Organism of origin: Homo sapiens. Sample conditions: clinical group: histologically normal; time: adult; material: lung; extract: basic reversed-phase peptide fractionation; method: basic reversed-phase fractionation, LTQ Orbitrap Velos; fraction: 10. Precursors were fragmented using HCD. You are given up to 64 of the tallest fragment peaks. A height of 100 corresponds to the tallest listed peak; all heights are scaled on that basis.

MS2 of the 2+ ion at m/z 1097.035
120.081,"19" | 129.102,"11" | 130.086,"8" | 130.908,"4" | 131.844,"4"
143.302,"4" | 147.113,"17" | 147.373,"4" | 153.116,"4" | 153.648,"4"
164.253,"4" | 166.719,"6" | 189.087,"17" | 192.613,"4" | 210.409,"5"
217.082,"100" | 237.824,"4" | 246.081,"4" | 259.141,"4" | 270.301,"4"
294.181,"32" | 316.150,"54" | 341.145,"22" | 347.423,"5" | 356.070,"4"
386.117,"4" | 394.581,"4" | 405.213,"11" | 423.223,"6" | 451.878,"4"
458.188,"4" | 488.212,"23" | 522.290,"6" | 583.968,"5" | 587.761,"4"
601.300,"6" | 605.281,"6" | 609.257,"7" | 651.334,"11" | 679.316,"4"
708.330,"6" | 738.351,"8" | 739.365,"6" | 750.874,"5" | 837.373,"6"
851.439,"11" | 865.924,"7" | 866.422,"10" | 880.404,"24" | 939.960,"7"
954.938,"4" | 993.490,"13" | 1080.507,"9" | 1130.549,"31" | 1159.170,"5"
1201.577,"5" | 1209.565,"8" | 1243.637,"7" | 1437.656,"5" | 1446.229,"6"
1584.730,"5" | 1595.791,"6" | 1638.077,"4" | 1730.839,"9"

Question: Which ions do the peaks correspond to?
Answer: 120.08: F immonium, 129.10: y1-H2O, 130.09: y1-NH3, 147.11: y1, 189.09: a2, 217.08: b2, 294.18: y2, 316.15: b3, 341.15: PDQ internal, 405.21: y3-H2O, 423.22: y3, 488.21: FPDQ internal, 522.29: y4, 601.30: PDQFI internal, 651.33: y5, 738.35: PDQFIH internal, 750.87: y13-H2O(2+), 865.92: y15(2+), 866.42: y15(2+) 13C, 880.40: y8, 993.49: y9, 1130.55: y10, 1243.64: y11, 1730.84: y15

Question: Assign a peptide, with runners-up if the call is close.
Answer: SEVFPDQFIHLGGDEVEFK
Estimated confidence: 0.99

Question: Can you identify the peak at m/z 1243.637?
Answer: m/z 1243.637: y11, the last 11 residues (IHLGGDEVEFK), charge 1+.

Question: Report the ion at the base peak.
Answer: m/z 217.082 is labelled b2, which refers to the first 2 residues (SE), charge 1+.